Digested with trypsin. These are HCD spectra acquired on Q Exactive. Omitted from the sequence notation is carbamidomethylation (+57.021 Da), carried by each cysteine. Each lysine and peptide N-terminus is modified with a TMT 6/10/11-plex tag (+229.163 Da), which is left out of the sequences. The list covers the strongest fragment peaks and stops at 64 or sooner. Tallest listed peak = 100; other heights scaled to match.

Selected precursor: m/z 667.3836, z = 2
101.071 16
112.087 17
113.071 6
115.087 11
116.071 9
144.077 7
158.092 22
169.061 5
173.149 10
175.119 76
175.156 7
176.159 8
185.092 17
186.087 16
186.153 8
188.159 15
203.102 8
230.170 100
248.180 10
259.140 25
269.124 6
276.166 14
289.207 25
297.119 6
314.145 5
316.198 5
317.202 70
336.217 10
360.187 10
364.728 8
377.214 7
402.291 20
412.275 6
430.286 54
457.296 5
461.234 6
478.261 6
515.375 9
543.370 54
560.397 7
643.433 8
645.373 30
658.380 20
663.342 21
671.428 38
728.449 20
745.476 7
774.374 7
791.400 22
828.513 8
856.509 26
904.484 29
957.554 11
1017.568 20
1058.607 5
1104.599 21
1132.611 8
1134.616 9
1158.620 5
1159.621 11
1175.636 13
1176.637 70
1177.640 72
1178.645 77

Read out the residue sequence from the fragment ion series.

With m/z 667.3836 and charge 2+, the precursor has a neutral mass of 1332.753 Da.

From a start of water plus a proton (19.018), the y ions read from the C-terminal end:
y1 175.119: +156.101 = R
y2 276.166: +101.047 = T
y3 377.214: +101.048 = T
y4 478.261: +101.047 = T
y6 663.342: +185.081 = a gap that fits A + N, or G + Q (order open)
y7 791.400: +128.058 = Q
y8 904.484: +113.084 = L/I
y9 1017.568: +113.084 = L/I
From the last y ion up to MH+: 316.19 = S with the terminal +229.16

From the N-terminus, the b series, with one proton (1.007) as its origin:
b1 317.202: +316.195 = S with the terminal +229.16
b2 430.286: +113.084 = L/I
b3 543.370: +113.084 = L/I
b4 671.428: +128.058 = Q
b5 728.449: +57.021 = G
b6 856.509: +128.060 = Q
b7 957.554: +101.045 = T
b8 1058.607: +101.053 = T
What remains between the final b ion and the whole peptide (MH+, less water)? 257.14 = a gap that fits R + T (order open)

The assignment is SLLQGQTTTR, and calculation gives its mass as 1332.756 Da. Caveat: nothing in these steps tells L from I.

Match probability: 99%
Peak identities: 230.17 = tag ion, 175.12 = y1, 317.20 = b1, 543.37 = b3, 430.29 = b2, 671.43 = b4, 904.48 = y8, 856.51 = b6, 259.14 = y2-NH3, 289.21 = a1, 791.40 = y7, 158.09 = y1-NH3, 663.34 = y6, 402.29 = a2, 1017.57 = y9, 658.38 = precursor-H2O^2+, 728.45 = b5, 112.09 = Imm-R-NH3, 185.09 = int TT-H2O, 101.07 = Imm-Q, 186.09 = int QG, 276.17 = y2, 957.55 = b7, 360.19 = y3-NH3, 515.38 = a3, 203.10 = int TT, 828.51 = a6, 643.43 = a4, 774.37 = y7-NH3, 377.21 = y3, 412.28 = b2-H2O, 478.26 = y4, 461.23 = y4-NH3, 1058.61 = b8, 314.15 = int QGQ